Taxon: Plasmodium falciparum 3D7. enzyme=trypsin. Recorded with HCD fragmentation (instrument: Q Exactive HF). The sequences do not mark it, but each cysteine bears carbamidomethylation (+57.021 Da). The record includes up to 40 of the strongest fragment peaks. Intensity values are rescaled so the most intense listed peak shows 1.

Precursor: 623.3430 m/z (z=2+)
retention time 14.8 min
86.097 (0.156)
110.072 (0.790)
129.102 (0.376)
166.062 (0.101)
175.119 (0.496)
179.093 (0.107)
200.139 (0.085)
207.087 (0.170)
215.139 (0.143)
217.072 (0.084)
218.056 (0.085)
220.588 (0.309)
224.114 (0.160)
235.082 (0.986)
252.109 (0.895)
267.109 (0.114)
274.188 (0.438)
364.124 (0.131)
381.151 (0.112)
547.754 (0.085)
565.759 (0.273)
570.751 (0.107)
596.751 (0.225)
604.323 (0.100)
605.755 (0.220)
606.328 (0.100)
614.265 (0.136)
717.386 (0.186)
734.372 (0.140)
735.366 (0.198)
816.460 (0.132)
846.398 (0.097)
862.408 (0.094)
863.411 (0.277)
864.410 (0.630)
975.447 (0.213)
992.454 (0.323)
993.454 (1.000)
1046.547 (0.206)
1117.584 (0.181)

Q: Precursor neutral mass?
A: 1244.671 Da, found by subtracting 1.00728 from the m/z and multiplying the difference by 2.

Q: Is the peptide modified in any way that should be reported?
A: Nope.

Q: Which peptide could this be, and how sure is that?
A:
1) KATEVTVQDVR (confidence 0.99)

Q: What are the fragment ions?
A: 175.119: y1+; 200.139: b2+; 274.188: y2+; 717.386: y6+; 816.460: y7+; 1046.547: y9+; 1117.584: y10+

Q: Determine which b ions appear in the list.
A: b2.

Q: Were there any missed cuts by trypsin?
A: The peptide has 1, after K1.

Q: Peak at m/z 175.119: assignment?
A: m/z 175.119 is assigned as y1+, that is, the last residue (R), charge 1+.

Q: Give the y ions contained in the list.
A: y1, y2, y6, y7, y9 and y10.